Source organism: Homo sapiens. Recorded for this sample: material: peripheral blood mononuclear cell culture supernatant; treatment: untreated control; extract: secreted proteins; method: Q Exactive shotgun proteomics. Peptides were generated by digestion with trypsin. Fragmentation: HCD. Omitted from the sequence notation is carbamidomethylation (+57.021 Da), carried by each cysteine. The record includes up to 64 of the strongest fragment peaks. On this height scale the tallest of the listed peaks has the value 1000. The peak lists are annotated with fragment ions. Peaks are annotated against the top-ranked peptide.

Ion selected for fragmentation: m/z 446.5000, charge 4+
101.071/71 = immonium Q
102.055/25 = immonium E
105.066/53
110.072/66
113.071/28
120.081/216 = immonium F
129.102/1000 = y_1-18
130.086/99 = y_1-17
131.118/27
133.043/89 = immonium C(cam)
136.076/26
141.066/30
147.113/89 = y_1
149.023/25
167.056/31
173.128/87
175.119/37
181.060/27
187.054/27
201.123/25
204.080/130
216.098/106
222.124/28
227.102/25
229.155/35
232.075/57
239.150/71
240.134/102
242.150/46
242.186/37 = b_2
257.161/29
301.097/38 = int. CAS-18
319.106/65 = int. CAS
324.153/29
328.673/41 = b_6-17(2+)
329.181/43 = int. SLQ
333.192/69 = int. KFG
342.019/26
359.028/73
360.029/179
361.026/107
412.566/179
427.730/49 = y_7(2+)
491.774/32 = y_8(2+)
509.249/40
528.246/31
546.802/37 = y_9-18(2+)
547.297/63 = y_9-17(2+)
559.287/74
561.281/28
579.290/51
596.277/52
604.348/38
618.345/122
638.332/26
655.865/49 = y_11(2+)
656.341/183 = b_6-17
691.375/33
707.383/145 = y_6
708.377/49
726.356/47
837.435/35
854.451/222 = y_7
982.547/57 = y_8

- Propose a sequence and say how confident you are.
  * LKCASLQKFGERAFK (90%)